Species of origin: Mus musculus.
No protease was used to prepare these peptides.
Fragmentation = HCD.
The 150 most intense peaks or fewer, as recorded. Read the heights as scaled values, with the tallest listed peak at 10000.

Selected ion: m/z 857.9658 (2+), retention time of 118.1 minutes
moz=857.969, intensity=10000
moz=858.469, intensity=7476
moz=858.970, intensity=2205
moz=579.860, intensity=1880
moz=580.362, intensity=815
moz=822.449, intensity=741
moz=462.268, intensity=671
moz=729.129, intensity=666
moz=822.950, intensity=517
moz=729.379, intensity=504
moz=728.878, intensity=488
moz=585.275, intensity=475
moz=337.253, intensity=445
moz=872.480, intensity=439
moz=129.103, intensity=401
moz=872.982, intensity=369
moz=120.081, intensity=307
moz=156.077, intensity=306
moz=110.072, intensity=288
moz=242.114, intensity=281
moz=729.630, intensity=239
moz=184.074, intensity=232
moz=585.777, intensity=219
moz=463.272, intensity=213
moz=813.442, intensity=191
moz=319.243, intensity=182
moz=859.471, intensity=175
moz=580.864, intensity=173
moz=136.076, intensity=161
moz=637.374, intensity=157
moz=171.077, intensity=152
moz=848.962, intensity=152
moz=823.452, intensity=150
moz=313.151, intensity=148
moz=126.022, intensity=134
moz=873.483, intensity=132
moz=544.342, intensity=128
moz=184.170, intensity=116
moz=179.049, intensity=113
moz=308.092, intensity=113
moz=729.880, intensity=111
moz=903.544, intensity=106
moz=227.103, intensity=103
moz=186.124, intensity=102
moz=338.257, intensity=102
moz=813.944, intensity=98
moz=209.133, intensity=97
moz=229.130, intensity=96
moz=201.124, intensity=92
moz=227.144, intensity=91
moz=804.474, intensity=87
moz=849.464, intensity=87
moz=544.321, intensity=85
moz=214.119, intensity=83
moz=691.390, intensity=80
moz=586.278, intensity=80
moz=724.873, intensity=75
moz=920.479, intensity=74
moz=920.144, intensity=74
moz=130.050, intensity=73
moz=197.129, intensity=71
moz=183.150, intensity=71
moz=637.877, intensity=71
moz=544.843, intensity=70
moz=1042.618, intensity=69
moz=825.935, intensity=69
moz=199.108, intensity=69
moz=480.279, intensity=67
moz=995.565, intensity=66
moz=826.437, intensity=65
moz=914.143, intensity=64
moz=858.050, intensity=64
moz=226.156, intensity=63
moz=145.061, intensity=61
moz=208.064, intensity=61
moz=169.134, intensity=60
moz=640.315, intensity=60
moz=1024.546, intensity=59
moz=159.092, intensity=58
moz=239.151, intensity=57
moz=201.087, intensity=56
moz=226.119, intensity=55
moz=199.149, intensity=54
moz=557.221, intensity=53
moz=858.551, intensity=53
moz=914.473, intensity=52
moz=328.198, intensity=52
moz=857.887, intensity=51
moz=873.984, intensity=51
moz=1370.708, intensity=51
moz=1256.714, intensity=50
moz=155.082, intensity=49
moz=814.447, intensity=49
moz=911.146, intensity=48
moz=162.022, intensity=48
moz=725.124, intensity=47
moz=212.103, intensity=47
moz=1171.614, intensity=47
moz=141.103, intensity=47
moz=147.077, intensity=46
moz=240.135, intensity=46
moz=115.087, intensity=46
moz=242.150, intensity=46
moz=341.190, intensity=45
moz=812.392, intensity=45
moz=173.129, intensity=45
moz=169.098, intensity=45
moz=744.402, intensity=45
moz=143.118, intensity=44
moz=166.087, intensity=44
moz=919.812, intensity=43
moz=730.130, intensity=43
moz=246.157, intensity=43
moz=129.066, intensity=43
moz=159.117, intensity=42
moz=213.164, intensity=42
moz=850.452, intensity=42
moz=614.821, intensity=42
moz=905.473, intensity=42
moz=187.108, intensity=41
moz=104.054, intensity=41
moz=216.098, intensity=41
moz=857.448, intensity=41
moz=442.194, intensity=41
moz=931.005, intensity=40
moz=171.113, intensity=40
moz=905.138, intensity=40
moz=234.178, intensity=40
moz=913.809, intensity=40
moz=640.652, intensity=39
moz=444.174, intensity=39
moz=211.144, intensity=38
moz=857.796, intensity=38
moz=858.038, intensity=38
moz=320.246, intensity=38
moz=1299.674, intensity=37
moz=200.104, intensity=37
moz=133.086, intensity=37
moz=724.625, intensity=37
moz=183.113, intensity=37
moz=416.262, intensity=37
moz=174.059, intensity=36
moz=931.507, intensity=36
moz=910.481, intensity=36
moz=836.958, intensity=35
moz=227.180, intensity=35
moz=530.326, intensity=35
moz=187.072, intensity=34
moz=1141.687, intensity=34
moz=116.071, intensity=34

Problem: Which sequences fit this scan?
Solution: [+42.0106]-AGAAEDVRVLFGAAVRA
Match confidence: very high

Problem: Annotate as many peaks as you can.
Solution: [(857.969, "parent++"), (858.469, "parent++ isotope"), (858.970, "parent++ 2nd isotope"), (579.860, "y(11)++"), (580.362, "y(11)++ isotope"), (120.081, "imm F"), (242.114, "b(3)"), (813.442, "b(16)++"), (859.471, "parent++ 3rd isotope"), (580.864, "y(11)++ 2nd isotope"), (637.374, "y(12)++"), (171.077, "b(2)"), (848.962, "parent-H2O++"), (313.151, "b(4)"), (903.544, "y(9)"), (813.944, "b(16)++ isotope"), (229.130, "y(2)-NH3"), (804.474, "y(8)"), (849.464, "parent-H2O++ isotope"), (544.321, "y(6)"), (214.119, "a(3)"), (691.390, "y(7)"), (637.877, "y(12)++ isotope"), (1042.618, "y(10)-NH3"), (1024.546, "b(10)"), (557.221, "b(6)"), (328.198, "y(3)-NH3"), (1370.708, "b(14)"), (1256.714, "y(12)-NH3"), (814.447, "b(16)++ 2nd isotope"), (1171.614, "b(11)"), (242.150, "int AAV"), (812.392, "b(8)"), (246.157, "y(2)"), (614.821, "b(12)++"), (442.194, "b(5)"), (1299.674, "b(13)"), (200.104, "int GAA"), (416.262, "y(4)"), (530.326, "y(10)++"), (1141.687, "y(11)-NH3")]

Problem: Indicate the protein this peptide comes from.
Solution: Pre-rRNA-processing protein TSR2 homolog (Tsr2, Q8C8T8), residues 2 to 18.